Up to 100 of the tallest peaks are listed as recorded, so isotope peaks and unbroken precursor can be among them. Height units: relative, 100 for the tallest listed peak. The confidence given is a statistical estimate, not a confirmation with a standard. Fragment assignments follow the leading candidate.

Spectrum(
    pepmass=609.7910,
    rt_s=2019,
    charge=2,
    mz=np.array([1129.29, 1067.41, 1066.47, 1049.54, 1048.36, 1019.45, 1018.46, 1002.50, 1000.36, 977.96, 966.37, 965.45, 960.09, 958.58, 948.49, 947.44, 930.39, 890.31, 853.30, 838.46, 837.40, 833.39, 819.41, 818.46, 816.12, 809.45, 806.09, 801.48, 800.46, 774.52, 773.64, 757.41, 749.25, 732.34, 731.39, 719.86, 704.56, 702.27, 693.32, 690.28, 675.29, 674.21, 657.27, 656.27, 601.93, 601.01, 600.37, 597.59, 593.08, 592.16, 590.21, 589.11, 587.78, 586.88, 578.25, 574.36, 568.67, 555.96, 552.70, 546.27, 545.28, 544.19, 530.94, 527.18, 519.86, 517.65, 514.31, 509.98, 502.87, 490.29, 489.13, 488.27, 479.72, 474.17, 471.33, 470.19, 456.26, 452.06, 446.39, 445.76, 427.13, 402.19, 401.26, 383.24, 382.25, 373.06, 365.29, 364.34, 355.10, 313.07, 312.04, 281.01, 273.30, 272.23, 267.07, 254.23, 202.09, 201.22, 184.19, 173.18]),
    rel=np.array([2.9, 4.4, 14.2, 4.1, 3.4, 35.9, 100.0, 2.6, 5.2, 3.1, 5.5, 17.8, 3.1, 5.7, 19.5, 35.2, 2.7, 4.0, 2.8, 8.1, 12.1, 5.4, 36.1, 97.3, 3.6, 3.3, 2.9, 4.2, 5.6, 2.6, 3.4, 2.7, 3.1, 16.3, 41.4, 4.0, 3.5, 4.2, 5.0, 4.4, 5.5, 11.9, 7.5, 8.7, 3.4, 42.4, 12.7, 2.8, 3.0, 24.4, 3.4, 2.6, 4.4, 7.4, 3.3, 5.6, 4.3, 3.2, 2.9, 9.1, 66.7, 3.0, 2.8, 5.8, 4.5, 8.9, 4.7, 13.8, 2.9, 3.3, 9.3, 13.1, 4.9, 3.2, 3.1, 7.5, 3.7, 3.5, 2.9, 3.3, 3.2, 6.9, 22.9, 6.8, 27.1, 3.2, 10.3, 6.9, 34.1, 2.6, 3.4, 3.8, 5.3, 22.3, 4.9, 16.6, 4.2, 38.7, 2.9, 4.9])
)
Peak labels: a2 (173.18); b2 (201.22); y2 (254.23); b3 (272.23); y3-H2O (364.34); y3-NH3 (365.29); y3 (382.25); b4 (401.26); b4+i (402.19); b5-H2O (470.19); b5-H2O+i (471.33); b5 (488.27); y8^2 (509.98); y4 (545.28); y4+i (546.27); precursor-H2O^2 (601.01); b6-H2O (656.27); b6 (674.21); b6+i (675.29); y5 (731.39); y5+i (732.34); y6-H2O (800.46); y6 (818.46); y6+i (819.41); b7 (837.40); b7+i (838.46); y7 (947.44); y7+i (948.49); b8 (965.45); b8+i (966.37); y8 (1018.46); y8+i (1019.45); b9-NH3 (1049.54); b9 (1066.47); b9+i (1067.41)
Leading candidate: AEAESWYQTK[Label:13C(6)] (99%)
Calculated mass: 1217.5660 Da | Intensity explained: 71% | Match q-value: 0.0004

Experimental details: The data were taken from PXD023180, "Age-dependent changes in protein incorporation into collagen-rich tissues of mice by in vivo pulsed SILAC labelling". This sample is of Mus musculus origin. Experimental condition: treatment: pulsed SILAC heavy lysine diet. The proteins had been digested by trypsin. MS2 fragmentation method: CID. Low-resolution MS/MS; allow 0.5 m/z on fragment masses.